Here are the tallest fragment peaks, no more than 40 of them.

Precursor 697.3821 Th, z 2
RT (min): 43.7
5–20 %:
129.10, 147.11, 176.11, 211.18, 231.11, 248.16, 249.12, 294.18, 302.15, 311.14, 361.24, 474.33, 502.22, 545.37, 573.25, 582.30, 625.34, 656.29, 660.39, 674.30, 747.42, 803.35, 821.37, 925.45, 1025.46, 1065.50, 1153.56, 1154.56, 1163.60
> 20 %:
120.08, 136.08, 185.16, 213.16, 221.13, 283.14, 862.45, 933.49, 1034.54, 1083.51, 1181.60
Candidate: LVFTADSDALITK (high)
Modifications: none
Molecular formula: C63H104N14O21
Calculated mass: 1392.7500 Da
Cleavages seen: 11 of 12
Neutral mass: 1392.750 Da
Stretches of unproven order: L1-V2
Interpreted peaks:
m/z 120.08: imm F
m/z 129.10: y1-H2O
m/z 147.11: y1
m/z 185.16: a2
m/z 213.16: b2
m/z 221.13: int(FT-CO)
m/z 231.11: int(FT-H2O)
m/z 248.16: y2
m/z 249.12: int(FT)
m/z 361.24: y3
m/z 474.33: y4
m/z 545.37: y5
m/z 582.30: y11-H2O 2+
m/z 660.39: y6
m/z 747.42: y7
m/z 862.45: y8
m/z 933.49: y9
m/z 1034.54: y10
m/z 1163.60: y11-H2O
m/z 1181.60: y11

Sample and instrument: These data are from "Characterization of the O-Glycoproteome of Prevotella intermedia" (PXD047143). Sample: Prevotella intermedia ATCC 25611 = DSM 20706. Recorded for this sample: strain: ATCC 25611. Proteolytic enzyme: trypsin. Recorded on Orbitrap Fusion Lumos.